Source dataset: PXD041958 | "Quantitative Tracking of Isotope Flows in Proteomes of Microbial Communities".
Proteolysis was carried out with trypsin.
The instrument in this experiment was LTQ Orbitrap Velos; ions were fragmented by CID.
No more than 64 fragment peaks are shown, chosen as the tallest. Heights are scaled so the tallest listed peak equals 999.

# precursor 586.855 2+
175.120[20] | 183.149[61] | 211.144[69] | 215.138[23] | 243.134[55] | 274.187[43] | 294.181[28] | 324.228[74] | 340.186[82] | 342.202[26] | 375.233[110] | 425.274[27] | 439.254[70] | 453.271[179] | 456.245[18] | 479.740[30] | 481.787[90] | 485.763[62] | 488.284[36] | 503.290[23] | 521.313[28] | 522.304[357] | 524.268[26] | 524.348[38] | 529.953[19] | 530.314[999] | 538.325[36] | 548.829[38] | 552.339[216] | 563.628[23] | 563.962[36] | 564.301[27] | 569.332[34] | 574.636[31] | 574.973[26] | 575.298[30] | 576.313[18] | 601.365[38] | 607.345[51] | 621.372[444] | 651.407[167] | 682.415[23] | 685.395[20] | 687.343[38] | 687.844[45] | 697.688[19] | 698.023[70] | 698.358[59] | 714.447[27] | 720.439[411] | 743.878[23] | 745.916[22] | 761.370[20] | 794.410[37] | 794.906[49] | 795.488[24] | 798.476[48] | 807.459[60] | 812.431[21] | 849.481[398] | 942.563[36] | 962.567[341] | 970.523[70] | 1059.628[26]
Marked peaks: 175.120: y1; 183.149: a2; 211.144: b2; 215.138: internal-IE-CO; 243.134: internal-IE; 274.187: y2; 324.228: b3; 340.186: internal-PIE; 342.202: internal-IEV; 375.233: y3; 425.274: a4; 439.254: internal-PIEV; 453.271: b4; 481.787: y8^2; 521.313: y9-H2O^2; 522.304: y4; 524.348: a5; 530.314: y9^2; 538.325: internal-PIEVV; 552.339: b5; 621.372: y5; 651.407: b6; 685.395: internal-PIEVVF; 720.439: y6; 798.476: b7; 849.481: y7; 962.567: y8; 1059.628: y9
Suggested sequence: LPIEVVFTVR
Reliability: almost certain
Modifications: none
Elemental formula: C56H93N13O14
Matched intensity: 78%
Neutral mass: 1171.695 Da